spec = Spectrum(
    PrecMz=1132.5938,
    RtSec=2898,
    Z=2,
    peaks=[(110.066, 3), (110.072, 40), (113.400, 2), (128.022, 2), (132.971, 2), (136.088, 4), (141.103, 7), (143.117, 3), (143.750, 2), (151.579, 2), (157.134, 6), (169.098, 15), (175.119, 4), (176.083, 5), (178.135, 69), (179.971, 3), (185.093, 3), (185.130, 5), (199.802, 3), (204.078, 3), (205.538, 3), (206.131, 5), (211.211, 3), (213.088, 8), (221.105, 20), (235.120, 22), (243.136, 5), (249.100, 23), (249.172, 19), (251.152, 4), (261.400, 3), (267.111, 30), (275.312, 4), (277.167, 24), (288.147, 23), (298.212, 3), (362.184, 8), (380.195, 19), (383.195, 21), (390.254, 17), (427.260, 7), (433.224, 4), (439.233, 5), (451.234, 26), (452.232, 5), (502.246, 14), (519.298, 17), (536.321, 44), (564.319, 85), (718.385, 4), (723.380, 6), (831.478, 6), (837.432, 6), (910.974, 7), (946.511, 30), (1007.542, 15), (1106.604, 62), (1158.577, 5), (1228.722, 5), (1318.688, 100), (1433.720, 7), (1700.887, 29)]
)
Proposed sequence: LAIEHPAVDPDVGINGVQTYR (confidence 99%)
Modifications: none | Elemental formula: C100H158N28O32 | Mass error: +5.9 ppm | Intensity explained: 70% | From protein: Protocadherin-20 (PCDH20, Q8N6Y1) | Organism: Homo sapiens | Residues whose order the peaks leave open: L1-A2, P6-V8, P10-D11, G13-I14, G16-Q18, T19-Y20
Fragment assignments: y1 at 175.119, y3 at 439.233, y6 at 723.380, y7 at 837.432, y9 at 1007.542, y10 at 1106.604, y12 at 1318.688, y13 at 1433.720, y16 at 1700.887, b2 at 185.130, b3 at 298.212, b4 at 427.260, b5 at 564.319, b8 at 831.478, b9 at 946.511, b11 at 1158.577, y17-NH3^2 at 910.974, a2 at 157.134, a5 at 536.321, int PA-CO at 141.103, int PA at 169.098, int DP-CO at 185.093, int DP at 213.088, int HP at 235.120, int IE at 243.136, int EH-H2O at 249.100, int EH at 267.111, int IEH-H2O at 362.184, int IEH at 380.195, int PAVD at 383.195, int AIEH at 451.234, immonium H at 110.072

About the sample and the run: Species sampled: Homo sapiens. Proteins were subjected to digestion with trypsin. How were the ions fragmented? By HCD.